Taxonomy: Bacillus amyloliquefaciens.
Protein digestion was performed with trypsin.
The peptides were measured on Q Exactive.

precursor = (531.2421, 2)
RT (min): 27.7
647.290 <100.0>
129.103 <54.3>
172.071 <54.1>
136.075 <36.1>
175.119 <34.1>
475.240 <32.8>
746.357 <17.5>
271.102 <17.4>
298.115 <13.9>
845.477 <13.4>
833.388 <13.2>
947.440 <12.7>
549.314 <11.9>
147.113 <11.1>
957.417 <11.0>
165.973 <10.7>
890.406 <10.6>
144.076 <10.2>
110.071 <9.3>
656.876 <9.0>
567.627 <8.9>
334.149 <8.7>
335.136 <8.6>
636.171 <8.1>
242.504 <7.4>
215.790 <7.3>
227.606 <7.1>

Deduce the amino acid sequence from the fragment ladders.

With m/z 531.2421 and charge 2+, the precursor has a neutral mass of 1060.470 Da.

The y series goes from the C-terminus, and its starting value is water plus a proton (19.018):
y1 175.119: +156.101 = R
y3 475.240: +300.121 = a gap that may be H + Y, or N + W (this step gives no order)
y5 647.290: +172.050 = a gap that may be D + G (this step gives no order)
y6 746.357: +99.067 = V
y7 833.388: +87.031 = S
y8 890.406: +57.018 = G
y9 947.440: +57.034 = G
Going from the last y ion to the whole peptide (MH+): 114.04 = N

Partial sequence: NGGSV[172.050][300.121]R.

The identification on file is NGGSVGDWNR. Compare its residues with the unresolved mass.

The gap of 172.050 is GD, calculated 172.048.
The gap of 300.121 is WN, calculated 300.122.
The whole peptide comes to 1060.469 Da, against 1060.470 measured.

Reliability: 99%
Interpreted peaks: y(5) at 647.290, b(2) at 172.071, y(1) at 175.119, y(3) at 475.240, y(6) at 746.357, b(4)-H2O at 298.115, y(7) at 833.388, y(9) at 947.440, y(8) at 890.406, a(2) at 144.076